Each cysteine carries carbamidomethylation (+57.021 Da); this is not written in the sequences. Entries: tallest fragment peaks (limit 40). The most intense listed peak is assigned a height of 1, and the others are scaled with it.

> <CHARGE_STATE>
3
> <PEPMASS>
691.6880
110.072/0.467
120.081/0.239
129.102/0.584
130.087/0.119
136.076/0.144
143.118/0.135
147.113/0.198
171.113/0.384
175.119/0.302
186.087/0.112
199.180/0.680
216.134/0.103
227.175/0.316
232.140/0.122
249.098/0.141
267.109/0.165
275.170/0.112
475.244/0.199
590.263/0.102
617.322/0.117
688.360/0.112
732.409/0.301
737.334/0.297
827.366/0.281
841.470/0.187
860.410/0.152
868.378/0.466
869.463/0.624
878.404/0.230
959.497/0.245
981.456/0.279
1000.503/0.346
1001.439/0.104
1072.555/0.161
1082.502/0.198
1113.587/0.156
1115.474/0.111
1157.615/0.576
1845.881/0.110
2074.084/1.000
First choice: none found
Observed mass: 2072.042 Da

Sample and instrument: Sample organism: Brachypodium distachyon. Sample details: material: leaf; health: healthy; extract: co-immunoprecipitation eluate, in-gel trypsin digest. Proteolysis: trypsin. Analysis was carried out on Q Exactive HF. These are deconvoluted peaks, so an ion of higher charge, the precursor included, can appear at its 1+ m/z.